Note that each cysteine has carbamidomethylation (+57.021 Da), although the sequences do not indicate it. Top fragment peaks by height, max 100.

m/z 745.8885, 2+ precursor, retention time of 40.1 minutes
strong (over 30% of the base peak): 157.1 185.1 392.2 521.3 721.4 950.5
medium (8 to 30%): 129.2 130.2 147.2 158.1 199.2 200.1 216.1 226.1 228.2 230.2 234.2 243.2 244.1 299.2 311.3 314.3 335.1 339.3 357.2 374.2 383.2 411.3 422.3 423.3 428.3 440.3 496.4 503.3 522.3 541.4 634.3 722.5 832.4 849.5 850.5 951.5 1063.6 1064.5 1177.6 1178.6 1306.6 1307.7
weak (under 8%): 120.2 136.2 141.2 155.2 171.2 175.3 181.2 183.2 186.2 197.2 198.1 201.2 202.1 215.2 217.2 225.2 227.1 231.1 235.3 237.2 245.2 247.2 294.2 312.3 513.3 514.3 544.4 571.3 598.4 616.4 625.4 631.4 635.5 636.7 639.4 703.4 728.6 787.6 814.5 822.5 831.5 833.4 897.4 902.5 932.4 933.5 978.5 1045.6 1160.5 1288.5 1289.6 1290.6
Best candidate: unassigned
Measured neutral mass: 1489.762 Da

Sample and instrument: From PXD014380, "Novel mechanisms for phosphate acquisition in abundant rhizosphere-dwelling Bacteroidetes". The specimen is from Flavobacterium sp. 316. Conditions of this sample: strain: DSM2064 (UW101); treatment: phosphate deplete; dose: 50 µM KH2PO4; medium: Minimal A medium with glucose. The digesting enzyme was trypsin. Acquisition was done on Orbitrap Fusion ETD. MS2 resolution: low (0.5 m/z tolerance).